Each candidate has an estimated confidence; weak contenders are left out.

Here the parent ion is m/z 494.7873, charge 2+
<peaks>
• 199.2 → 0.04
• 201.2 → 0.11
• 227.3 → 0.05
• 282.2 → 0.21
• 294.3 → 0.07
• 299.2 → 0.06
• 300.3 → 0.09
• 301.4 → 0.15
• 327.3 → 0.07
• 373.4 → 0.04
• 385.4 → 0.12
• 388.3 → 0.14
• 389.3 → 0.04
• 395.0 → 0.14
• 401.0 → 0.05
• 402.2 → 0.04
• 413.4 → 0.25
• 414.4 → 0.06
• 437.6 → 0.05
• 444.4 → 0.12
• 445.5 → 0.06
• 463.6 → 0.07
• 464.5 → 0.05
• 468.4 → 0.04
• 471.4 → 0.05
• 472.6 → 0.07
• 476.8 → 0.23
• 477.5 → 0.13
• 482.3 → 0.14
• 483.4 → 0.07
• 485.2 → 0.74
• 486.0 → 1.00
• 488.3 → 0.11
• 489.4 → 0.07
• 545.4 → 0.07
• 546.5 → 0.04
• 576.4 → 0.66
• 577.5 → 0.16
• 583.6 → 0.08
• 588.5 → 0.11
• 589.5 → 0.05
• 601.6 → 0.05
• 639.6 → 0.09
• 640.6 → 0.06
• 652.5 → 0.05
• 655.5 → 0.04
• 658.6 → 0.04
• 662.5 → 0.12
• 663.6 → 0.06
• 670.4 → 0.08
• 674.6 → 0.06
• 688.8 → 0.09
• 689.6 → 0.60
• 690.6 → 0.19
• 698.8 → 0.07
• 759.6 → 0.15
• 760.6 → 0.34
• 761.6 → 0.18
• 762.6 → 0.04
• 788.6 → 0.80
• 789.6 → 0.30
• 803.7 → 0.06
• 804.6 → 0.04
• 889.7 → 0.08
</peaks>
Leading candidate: VTVLSTSPGK
Confidence: firm
Competing matches: none
Mods: none
Calculated mass: 987.5601 Da
Intensity explained: 56%
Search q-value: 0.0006
Neutral mass: 987.560 Da
Residues whose order the peaks leave open: S5-T6, P8-K10
Peaks accounted for: 201.2 b2; 282.2 b3-H2O; 300.3 b3; 301.4 y3; 385.4 a4; 388.3 y4; 389.3 y4 M+1; 395.0 y8²⁺; 413.4 b4; 414.4 b4 M+1; 471.4 y5-H2O; 486.0 parent-H2O²⁺; 576.4 y6; 577.5 y6 M+1; 601.6 b6; 670.4 b7-H2O; 689.6 y7; 690.6 y7 M+1; 788.6 y8; 789.6 y8 M+1; 889.7 y9

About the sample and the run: Source species: Selaginella moellendorffii. Recorded for this sample: run type: fraction series; material: green tissue; extract: native protein extract, size exclusion chromatography; fraction: SEC fraction 23. Peptides were generated by digestion with trypsin. Run on Orbitrap Fusion Lumos. The fragment scans are low resolution (about ±0.5 m/z).